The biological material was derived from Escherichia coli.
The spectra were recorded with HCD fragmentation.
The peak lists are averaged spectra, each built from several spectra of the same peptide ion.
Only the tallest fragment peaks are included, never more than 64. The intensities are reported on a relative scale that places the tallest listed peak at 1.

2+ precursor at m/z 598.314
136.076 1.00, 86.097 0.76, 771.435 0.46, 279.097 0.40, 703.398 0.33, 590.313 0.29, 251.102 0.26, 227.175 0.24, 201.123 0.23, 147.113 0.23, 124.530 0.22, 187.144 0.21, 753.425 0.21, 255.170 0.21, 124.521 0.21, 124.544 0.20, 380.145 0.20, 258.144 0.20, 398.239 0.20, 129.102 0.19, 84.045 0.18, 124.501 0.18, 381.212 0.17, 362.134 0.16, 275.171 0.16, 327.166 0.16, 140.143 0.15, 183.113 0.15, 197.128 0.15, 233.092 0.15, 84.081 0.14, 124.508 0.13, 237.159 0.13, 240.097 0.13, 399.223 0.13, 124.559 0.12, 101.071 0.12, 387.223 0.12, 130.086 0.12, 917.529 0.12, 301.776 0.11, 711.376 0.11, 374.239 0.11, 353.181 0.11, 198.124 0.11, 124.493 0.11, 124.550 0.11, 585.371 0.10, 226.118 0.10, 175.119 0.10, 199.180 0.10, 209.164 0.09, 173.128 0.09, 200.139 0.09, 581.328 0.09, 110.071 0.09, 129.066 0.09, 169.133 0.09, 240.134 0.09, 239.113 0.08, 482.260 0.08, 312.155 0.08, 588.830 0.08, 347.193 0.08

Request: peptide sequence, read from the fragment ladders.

For precursor m/z 598.314 and charge 2+: neutral mass 1194.613 Da.

y-ion series, C-terminus onward, starting at 19.018 (water plus a proton):
y1 147.113: +128.095 = K
y2 275.171: +128.058 = Q
y3 374.239: +99.068 = V
y5 590.313: +216.074 = a gap that fits C + L/I, or D + T, or E + S (order open)
y6 703.398: +113.085 = L/I
y8 917.529: +214.131 = a gap that fits L/I + T (order open)
Remaining mass between the last y ion and MH+: 278.09 = a gap that fits D + Y, or F + M, or M + M(+15.99) (order open)

b series | from N-terminus | start H+ (1.007):
b2 279.097: +278.090 = a gap that fits D + Y, or F + M, or M + M(+15.99) (order open)
b3 380.145: +101.048 = T

Given the precursor mass, the b ion at 380.145 and the y ion at 703.398 break bonds that are 113.08 apart: L/I

Reading, N- to C-terminus: {278.090}TLL{216.074}VQK (unresolved stretches are given as masses). Leu and Ile weigh the same, so both are written L.

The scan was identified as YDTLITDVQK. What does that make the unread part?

The gap of 278.090 is YD, calculated 278.090.
The gap of 216.074 is TD, calculated 216.075.
The whole peptide comes to 1194.613 Da, against 1194.613 measured.

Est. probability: 0.99
Peak assignments:
| m/z | ion |
|---|---|
| 84.045 | Imm-Q-NH3 |
| 84.081 | Imm-K-NH3 |
| 86.097 | Imm-L/I |
| 101.071 | Imm-Q |
| 129.102 | y1-H2O |
| 130.086 | y1-NH3 |
| 136.076 | Imm-Y |
| 147.113 | y1 |
| 251.102 | a2 |
| 258.144 | y2-NH3 |
| 275.171 | y2 |
| 279.097 | b2 |
| 362.134 | b3-H2O |
| 374.239 | y3 |
| 380.145 | b3 |
| 590.313 | y5 |
| 703.398 | y6 |
| 917.529 | y8 |